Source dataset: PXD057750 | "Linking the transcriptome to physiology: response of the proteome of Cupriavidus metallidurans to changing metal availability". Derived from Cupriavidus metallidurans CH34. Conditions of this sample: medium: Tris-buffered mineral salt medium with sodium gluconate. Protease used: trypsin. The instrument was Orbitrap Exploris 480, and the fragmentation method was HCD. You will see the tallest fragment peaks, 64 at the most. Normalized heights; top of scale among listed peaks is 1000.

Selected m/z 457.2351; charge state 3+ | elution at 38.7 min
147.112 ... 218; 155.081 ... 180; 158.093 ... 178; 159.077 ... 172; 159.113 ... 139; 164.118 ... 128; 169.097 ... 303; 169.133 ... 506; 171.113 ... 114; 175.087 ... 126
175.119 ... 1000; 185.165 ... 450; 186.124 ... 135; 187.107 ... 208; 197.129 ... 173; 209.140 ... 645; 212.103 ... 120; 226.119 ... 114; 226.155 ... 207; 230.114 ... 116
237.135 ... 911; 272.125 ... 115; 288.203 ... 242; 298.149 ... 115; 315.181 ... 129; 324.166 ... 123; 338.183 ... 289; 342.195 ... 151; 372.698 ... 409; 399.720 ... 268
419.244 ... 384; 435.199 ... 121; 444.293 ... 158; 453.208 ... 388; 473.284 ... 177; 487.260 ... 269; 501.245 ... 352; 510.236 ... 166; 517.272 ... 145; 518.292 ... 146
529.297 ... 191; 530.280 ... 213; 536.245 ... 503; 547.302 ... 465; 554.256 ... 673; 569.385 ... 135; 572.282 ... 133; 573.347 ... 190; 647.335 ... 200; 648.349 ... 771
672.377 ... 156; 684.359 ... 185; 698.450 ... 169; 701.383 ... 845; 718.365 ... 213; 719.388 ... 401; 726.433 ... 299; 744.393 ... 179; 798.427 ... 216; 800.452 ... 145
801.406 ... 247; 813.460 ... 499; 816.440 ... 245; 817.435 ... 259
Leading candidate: HVSETPATQMLR 99%
Modifications: none
Theoretical neutral mass: 1368.6820 Da
Explained intensity: 53%
Protein's organism: Cupriavidus metallidurans
Neutral mass: 1368.683 Da
Residues whose order the peaks leave open: H1-V2
Peaks accounted for:
175.12 y1
288.20 y2
419.24 y3
547.30 y4
648.35 y5
719.39 y6
816.44 y7
237.14 b2
324.17 b3
453.21 b4
554.26 b5
158.09 y1-17
530.28 y4-17
701.38 y6-18
798.43 y7-18
399.72 y7-18^2
435.20 b4-18
536.25 b5-18
209.14 a2
159.11 int. VS-28
169.10 int. PA
187.11 int. VS
212.10 int. TQ-18
230.11 int. TQ